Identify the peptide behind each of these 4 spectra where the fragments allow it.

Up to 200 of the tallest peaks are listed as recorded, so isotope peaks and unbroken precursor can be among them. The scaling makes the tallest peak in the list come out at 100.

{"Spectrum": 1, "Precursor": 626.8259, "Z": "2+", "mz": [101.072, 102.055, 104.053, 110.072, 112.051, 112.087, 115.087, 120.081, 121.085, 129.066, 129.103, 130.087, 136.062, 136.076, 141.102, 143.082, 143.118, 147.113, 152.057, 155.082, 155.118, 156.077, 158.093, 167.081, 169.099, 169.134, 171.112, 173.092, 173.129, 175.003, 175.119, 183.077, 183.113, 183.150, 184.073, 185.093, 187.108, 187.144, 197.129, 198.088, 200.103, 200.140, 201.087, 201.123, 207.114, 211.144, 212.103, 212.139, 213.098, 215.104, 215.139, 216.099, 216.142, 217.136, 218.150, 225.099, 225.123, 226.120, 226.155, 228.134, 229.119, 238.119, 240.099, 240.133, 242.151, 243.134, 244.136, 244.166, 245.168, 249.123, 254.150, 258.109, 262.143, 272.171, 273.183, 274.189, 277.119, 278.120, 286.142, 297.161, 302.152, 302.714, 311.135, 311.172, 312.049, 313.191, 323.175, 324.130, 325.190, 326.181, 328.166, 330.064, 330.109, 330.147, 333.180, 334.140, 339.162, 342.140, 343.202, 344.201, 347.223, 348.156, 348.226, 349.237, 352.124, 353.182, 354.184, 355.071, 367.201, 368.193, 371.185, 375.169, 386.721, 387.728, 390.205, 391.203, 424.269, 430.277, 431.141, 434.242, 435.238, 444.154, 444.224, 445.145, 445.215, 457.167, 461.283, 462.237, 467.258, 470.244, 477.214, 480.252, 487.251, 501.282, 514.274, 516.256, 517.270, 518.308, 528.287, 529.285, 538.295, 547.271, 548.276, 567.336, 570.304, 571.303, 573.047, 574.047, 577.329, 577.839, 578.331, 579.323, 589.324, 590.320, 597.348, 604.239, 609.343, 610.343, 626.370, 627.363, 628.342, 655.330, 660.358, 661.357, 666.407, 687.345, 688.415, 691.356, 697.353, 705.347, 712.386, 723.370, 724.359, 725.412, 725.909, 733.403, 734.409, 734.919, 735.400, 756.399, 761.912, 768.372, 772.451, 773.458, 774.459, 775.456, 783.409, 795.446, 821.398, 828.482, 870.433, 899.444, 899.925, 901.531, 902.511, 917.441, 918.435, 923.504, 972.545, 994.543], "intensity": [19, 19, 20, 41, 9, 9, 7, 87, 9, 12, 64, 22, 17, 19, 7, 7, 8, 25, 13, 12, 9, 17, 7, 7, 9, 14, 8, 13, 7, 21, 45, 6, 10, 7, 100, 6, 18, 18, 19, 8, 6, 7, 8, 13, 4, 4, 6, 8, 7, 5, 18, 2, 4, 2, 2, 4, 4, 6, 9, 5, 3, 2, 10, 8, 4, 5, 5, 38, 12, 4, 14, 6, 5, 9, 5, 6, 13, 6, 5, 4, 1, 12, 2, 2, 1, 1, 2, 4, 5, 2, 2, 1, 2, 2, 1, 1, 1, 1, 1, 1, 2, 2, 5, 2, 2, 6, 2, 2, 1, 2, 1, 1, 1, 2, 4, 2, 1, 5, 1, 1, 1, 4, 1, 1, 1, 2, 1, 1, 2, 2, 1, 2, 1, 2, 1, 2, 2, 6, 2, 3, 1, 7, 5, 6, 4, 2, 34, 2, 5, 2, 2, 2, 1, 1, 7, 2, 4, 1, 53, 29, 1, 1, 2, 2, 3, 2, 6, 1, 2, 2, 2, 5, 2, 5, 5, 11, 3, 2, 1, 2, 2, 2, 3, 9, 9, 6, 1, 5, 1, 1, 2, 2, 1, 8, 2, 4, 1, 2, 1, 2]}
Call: S(+79.97)LAGGVGIPFVR
Match confidence: 99%
Not ruled out: -
Peak labels:
m/z 175.119: y1
m/z 274.189: y2
m/z 518.308: y4
m/z 688.415: y6
m/z 901.531: y9
m/z 352.124: b3
m/z 158.093: y1-17
m/z 501.282: y4-17
m/z 183.113: b2-98
m/z 254.150: b3-98
m/z 311.172: b4-98
m/z 368.193: b5-98
m/z 467.258: b6-98
m/z 324.130: a3
m/z 577.839: p-98^2+
m/z 112.087: immonium R-17
m/z 120.081: immonium F
m/z 121.085: immonium F isotope

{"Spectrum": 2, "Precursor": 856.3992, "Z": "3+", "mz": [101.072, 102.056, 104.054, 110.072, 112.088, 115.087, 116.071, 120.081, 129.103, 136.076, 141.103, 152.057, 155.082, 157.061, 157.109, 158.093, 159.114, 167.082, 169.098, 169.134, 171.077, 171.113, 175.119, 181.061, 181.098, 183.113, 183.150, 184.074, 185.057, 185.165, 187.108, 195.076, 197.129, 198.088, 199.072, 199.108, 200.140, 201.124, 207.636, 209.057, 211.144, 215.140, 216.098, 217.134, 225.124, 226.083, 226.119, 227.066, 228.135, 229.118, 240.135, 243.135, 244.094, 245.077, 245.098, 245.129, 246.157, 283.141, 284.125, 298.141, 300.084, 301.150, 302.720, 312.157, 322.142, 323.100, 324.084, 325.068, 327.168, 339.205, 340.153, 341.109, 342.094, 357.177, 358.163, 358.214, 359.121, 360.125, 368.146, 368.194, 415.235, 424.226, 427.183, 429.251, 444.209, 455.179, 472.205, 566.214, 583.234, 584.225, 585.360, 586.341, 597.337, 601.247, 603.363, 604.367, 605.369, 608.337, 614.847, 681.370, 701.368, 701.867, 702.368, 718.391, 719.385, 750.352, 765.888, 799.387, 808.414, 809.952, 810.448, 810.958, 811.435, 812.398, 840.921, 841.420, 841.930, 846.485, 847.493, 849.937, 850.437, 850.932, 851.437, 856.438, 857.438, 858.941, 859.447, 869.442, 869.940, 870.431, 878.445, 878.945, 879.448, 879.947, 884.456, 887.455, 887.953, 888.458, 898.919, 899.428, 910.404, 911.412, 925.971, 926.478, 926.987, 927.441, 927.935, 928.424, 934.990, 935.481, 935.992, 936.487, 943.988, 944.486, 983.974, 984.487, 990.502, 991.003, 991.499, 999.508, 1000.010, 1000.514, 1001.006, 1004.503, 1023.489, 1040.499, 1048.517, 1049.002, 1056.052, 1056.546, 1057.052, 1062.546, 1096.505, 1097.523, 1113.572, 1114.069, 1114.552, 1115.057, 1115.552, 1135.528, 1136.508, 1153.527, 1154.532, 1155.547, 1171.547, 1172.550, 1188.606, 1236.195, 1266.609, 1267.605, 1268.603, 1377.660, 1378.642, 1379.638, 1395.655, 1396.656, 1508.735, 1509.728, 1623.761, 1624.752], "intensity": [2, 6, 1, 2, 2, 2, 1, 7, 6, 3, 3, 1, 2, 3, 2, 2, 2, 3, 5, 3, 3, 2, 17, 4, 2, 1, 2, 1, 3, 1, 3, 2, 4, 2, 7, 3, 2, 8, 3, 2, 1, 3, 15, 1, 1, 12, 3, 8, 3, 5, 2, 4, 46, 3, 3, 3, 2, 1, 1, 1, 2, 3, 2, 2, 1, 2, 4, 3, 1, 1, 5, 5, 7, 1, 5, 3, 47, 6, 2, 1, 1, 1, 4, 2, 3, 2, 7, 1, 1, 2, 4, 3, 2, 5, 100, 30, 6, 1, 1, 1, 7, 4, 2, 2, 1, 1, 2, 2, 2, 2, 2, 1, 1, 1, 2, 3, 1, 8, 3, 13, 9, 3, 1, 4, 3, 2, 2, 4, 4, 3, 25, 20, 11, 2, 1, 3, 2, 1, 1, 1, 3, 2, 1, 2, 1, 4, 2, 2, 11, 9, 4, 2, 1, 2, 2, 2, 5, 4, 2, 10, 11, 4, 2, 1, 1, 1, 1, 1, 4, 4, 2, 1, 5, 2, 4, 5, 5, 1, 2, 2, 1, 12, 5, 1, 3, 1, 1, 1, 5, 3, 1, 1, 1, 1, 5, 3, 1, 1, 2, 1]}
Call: NEDIELGPAEGRGS(+79.97)TDKDPFLAR
Match confidence: 55%
Not ruled out: NEDIELGPAEGRGST(+79.97)DKDPFLAR (45%)
These differ only in where the modification sits.
Peak labels, taking the likeliest candidate:
m/z 175.119: y1
m/z 246.157: y2
m/z 603.363: y5
m/z 718.391: y6
m/z 846.485: y7
m/z 750.352: y13^2+
m/z 898.919: y16^2+
m/z 927.441: y17^2+
m/z 983.974: y18^2+
m/z 244.094: b2
m/z 359.121: b3
m/z 472.205: b4
m/z 601.247: b5
m/z 157.109: y1-18
m/z 158.093: y1-17
m/z 586.341: y5-17
m/z 701.368: y6-17
m/z 415.235: y7-17^2+
m/z 944.486: y8-17
m/z 1188.606: y11-98
m/z 765.888: y14-98^2+
m/z 849.937: y16-98^2+
m/z 878.445: y17-98^2+
m/z 934.990: y18-98^2+
m/z 999.508: y19-98^2+
m/z 1056.052: y20-98^2+
m/z 1113.572: y21-98^2+
m/z 226.083: b2-18
m/z 227.066: b2-17
m/z 341.109: b3-18
m/z 342.094: b3-17
m/z 455.179: b4-17
m/z 583.234: b5-18
m/z 584.225: b5-17
m/z 216.098: a2
m/z 444.209: a4
m/z 141.103: int(PA-28)
m/z 155.082: int(GP)
m/z 169.098: int(PA)
m/z 171.113: int(LG)
m/z 201.124: int(DI-28)
m/z 215.140: int(IE-28)
m/z 217.134: int(PF-28)
m/z 225.124: int(IE-18)
m/z 226.119: int(GPA)
m/z 229.118: int(DI)
m/z 243.135: int(IE)
m/z 245.077: int(ED)
m/z 245.129: int(PF)
m/z 298.141: int(PAE)
m/z 339.205: int(LGPA)
m/z 340.153: int(EDI-18)
m/z 358.163: int(EDI)
m/z 358.214: int(PFL)
m/z 429.251: int(PFLA)
m/z 102.056: immonium E
m/z 112.088: immonium R-17
m/z 120.081: immonium F
m/z 245.098: b2 isotope
m/z 360.125: b3 isotope
m/z 604.367: y5 isotope
m/z 605.369: y5 2nd isotope
m/z 702.368: y6-17 isotope
m/z 847.493: y7 isotope
m/z 850.437: y16-98^2+ isotope
m/z 850.932: y16-98^2+ 2nd isotope
m/z 851.437: y16-98^2+ 3rd isotope
m/z 878.945: y17-98^2+ isotope
m/z 879.448: y17-98^2+ 2nd isotope
m/z 879.947: y17-98^2+ 3rd isotope
m/z 899.428: y16^2+ isotope
m/z 927.935: y17^2+ isotope
m/z 1000.010: y19-98^2+ isotope
m/z 1000.514: y19-98^2+ 2nd isotope
m/z 1056.546: y20-98^2+ isotope
m/z 1057.052: y20-98^2+ 2nd isotope
m/z 1114.069: y21-98^2+ isotope

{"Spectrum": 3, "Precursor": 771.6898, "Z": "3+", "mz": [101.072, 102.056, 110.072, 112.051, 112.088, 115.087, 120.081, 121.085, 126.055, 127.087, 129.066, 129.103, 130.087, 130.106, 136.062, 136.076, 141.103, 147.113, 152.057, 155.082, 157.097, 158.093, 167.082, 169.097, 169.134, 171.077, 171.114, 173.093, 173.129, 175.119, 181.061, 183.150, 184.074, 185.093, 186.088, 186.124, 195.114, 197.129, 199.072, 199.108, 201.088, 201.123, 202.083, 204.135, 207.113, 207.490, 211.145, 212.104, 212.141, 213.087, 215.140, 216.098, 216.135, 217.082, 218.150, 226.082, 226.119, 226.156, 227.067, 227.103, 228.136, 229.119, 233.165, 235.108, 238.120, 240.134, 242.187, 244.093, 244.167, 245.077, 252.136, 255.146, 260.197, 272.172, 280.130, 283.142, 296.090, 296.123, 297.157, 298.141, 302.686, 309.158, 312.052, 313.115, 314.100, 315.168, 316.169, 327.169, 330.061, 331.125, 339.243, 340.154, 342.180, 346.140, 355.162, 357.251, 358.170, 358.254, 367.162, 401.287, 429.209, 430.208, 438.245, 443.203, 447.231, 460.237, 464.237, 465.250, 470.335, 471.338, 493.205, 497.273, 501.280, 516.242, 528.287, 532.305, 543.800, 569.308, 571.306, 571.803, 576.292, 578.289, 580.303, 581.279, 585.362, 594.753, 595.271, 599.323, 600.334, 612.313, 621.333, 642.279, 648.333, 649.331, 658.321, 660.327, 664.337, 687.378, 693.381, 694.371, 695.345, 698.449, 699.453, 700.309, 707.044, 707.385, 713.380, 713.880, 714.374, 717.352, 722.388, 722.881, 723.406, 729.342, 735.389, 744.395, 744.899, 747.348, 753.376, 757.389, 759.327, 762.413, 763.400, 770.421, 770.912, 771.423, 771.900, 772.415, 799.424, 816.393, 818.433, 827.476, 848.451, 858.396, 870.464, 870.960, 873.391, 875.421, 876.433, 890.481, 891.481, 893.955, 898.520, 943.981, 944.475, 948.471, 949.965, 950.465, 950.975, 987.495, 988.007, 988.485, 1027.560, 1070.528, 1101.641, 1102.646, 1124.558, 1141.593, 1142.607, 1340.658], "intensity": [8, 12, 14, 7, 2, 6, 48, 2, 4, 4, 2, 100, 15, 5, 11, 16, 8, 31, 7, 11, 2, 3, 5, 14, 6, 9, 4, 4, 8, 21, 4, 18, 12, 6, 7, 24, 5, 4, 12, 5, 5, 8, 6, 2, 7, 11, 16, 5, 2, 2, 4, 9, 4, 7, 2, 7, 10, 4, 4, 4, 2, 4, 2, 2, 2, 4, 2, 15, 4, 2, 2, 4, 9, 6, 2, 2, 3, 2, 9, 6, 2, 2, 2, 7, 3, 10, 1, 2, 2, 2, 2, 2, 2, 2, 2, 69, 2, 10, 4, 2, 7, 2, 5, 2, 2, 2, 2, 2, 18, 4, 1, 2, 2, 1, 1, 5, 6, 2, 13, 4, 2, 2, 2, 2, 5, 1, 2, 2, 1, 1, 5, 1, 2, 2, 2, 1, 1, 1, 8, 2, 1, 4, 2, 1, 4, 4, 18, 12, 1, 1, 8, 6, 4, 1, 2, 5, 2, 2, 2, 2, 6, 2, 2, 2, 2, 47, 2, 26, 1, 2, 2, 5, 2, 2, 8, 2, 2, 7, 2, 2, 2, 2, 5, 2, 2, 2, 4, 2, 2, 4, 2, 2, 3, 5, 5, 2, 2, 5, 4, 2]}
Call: GKENSSGSKS(+79.97)EDEAELDIPLK
Match confidence: 85%
Not ruled out: GKENSSGS(+79.97)KSEDEAELDIPLK (5%)
These differ only in where the modification sits.
Peak labels, taking the likeliest candidate:
m/z 147.113: y1
m/z 260.197: y2
m/z 357.251: y3
m/z 470.335: y4
m/z 585.362: y5
m/z 698.449: y6
m/z 898.520: y8
m/z 1027.560: y9
m/z 186.124: b2
m/z 315.168: b3
m/z 429.209: b4
m/z 516.242: b5
m/z 875.421: b9
m/z 129.103: y1-18
m/z 130.087: y1-17
m/z 242.187: y2-18
m/z 1340.658: y12-98
m/z 169.097: b2-17
m/z 297.157: b3-18
m/z 298.141: b3-17
m/z 642.279: b7-18
m/z 858.396: b9-17
m/z 594.753: b12-98^2+
m/z 759.327: b15-98^2+
m/z 313.115: int(ENS-18)
m/z 331.125: int(ENS)
m/z 102.056: immonium E
m/z 130.106: y1-18 isotope
m/z 316.169: b3 isotope
m/z 358.254: y3 isotope
m/z 430.208: b4 isotope
m/z 471.338: y4 isotope
m/z 699.453: y6 isotope

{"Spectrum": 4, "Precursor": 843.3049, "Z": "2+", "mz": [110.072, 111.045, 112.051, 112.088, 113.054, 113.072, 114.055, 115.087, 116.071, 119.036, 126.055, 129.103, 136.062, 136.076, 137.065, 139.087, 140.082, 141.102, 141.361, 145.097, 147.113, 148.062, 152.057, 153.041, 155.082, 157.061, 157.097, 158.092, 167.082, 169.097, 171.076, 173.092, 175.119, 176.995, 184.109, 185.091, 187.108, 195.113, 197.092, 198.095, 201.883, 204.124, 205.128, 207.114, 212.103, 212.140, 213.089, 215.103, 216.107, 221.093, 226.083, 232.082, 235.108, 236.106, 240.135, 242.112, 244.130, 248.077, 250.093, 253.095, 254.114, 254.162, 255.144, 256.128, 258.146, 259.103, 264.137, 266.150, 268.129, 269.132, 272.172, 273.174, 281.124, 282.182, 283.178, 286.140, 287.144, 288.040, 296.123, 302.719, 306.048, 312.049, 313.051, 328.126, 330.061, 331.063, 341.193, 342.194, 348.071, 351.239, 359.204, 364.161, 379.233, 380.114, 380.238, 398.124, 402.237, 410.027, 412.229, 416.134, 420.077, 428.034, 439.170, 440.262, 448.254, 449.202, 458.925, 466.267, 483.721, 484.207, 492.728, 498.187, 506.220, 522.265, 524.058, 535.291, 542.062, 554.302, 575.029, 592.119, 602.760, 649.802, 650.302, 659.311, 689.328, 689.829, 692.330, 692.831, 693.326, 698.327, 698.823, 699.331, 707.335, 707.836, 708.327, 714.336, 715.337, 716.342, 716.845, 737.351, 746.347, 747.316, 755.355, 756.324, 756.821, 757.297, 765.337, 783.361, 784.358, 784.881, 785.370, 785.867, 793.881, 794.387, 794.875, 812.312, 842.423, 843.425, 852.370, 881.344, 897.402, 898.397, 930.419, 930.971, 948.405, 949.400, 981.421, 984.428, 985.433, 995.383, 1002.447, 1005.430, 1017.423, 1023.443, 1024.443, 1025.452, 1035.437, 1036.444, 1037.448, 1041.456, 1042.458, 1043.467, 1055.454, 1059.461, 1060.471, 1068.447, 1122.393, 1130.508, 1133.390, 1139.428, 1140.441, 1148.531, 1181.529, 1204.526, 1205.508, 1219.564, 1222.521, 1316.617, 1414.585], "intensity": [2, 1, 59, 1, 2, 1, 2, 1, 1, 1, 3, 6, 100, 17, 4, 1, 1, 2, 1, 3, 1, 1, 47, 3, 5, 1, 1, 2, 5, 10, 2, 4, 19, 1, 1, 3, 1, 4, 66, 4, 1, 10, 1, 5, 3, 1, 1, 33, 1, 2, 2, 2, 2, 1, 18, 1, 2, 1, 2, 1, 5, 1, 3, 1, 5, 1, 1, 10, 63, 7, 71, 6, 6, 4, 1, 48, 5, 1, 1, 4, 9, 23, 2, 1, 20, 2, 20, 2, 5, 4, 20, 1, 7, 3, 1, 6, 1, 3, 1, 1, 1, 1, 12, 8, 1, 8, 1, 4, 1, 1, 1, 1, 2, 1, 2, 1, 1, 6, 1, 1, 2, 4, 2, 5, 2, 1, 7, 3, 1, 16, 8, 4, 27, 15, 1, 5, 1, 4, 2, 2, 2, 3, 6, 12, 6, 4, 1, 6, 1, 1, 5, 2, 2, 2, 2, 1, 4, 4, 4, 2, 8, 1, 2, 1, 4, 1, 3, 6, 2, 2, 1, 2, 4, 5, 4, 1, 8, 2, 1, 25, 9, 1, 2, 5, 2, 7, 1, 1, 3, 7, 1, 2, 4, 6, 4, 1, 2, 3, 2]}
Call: (+42.01)-ATAYGS(+79.97)NSC(+57.02)NVS(+79.97)PR
Match confidence: 55%
Not ruled out: (+42.01)-ATAYGSNS(+79.97)C(+57.02)NVS(+79.97)PR (40%)
These differ only in where the modification sits.
Peak labels, taking the likeliest candidate:
m/z 175.119: y1
m/z 272.172: y2
m/z 439.170: y3
m/z 812.312: y6
m/z 114.055: b1
m/z 215.103: b2
m/z 286.140: b3
m/z 449.202: b4
m/z 506.220: b5
m/z 158.092: y1-17
m/z 254.162: y2-18
m/z 255.144: y2-17
m/z 341.193: y3-98
m/z 440.262: y4-98
m/z 554.302: y5-98
m/z 714.336: y6-98
m/z 995.383: y8-18
m/z 498.187: y8-18^2+
m/z 1139.428: y10-98
m/z 197.092: b2-18
m/z 268.129: b3-18
m/z 187.108: a2
m/z 258.146: a3
m/z 112.088: immonium R-17
m/z 136.076: immonium Y
m/z 198.095: b2-18 isotope
m/z 216.107: b2 isotope
m/z 269.132: b3-18 isotope
m/z 273.174: y2 isotope
m/z 287.144: b3 isotope
m/z 342.194: y3-98 isotope
m/z 715.337: y6-98 isotope
m/z 1140.441: y10-98 isotope

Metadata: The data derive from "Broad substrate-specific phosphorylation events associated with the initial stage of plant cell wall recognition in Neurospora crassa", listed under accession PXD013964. The sample was sourced from Neurospora crassa. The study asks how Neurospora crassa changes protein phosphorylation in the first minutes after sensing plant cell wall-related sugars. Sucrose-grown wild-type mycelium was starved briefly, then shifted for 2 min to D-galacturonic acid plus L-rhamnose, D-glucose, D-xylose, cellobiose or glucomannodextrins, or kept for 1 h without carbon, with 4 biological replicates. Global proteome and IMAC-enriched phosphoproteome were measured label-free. Recorded for this sample: strain: FGSC 2489; genotype: wild type; medium: Vogel's salts, pre-grown on 2% sucrose; treatment: cellobiose; dose: 0.5%; time: 2 minute; extract: IMAC phosphopeptide enrichment. Digestion was done with trypsin. Mass spectrometer: Q Exactive.